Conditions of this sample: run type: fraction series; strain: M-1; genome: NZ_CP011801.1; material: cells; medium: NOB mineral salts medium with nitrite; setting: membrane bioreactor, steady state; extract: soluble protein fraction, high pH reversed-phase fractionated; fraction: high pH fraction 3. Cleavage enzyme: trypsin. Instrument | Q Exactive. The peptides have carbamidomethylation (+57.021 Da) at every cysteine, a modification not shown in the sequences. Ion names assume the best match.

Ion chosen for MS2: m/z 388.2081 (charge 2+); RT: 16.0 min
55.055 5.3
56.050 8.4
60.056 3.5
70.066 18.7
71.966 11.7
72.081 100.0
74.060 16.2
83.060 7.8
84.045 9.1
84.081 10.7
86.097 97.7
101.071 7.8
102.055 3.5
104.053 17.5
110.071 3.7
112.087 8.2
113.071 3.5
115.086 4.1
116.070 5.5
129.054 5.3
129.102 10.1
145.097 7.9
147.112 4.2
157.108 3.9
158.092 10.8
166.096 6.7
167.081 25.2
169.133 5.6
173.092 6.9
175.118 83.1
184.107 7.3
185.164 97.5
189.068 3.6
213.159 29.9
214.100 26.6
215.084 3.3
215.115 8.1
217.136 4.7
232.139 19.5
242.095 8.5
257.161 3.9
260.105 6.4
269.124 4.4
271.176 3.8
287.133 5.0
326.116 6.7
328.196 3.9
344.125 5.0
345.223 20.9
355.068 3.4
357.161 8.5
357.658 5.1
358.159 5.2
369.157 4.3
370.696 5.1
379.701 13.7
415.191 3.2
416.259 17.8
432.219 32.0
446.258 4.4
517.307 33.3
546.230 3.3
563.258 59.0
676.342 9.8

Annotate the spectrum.
72.08 imm. V; 84.05 imm. E-H2O; 86.10 imm. L/I; 102.06 imm. E; 104.05 imm. M; 112.09 imm. R-NH3; 157.11 y1-H2O+; 158.09 y1-NH3+; 175.12 y1+; 185.16 a2+; 189.07 internal-MG; 213.16 b2+; 260.11 internal-MGA; 287.13 y2-NH3+; 415.19 y4-NH3+; 432.22 y4+; 546.23 y5-NH3+; 563.26 y5+; 676.34 y6+

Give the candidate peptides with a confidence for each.
1. VLMGAER: 0.95

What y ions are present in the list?
y1, y4, y5 and y6.

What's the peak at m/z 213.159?
You are looking at b2+ at m/z 213.159, which corresponds to the first 2 residues (VL), charge 1+.